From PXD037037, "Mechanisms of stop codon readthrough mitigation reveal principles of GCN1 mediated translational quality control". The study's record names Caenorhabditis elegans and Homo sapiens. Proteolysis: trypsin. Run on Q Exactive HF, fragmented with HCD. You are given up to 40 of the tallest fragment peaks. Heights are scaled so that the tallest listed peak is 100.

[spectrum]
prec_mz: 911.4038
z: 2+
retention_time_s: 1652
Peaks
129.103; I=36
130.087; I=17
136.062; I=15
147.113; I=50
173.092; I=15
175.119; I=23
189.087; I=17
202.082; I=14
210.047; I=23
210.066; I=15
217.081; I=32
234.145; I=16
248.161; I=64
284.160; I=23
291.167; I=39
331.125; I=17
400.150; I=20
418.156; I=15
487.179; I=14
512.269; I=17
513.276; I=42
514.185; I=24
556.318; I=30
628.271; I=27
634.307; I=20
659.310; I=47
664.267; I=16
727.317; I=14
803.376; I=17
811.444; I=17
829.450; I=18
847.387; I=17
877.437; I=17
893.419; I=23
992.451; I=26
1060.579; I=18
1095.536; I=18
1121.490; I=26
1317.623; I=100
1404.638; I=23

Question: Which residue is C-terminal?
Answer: Lysine, K.

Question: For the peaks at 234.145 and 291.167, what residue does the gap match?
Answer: For a gap of 57.022, the match is glycine (G), with residue mass 57.021.

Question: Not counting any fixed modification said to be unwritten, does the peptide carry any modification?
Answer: None to report.

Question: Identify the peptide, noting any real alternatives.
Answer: SENSSPVEDKDEVDGSK, 0.99

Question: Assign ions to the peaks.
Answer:
129.103: y1-H2O
130.087: y1-NH3
147.113: y1
189.087: a2
202.082: int NS
217.081: b2
234.145: y2
284.160: int SPV
291.167: y3
331.125: b3
400.150: b4-H2O
418.156: b4
487.179: b5-H2O
634.307: y6
659.310: y12++
803.376: y15++
877.437: y8
992.451: y9
1121.490: y10
1317.623: y12
1404.638: y13

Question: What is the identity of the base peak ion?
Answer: At m/z 1317.623: y12, corresponding to the last 12 residues (PVEDKDEVDGSK), charge 1+.

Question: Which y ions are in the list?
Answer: y1, y2, y3, y6, y8, y9, y10, y12, y13 and y15.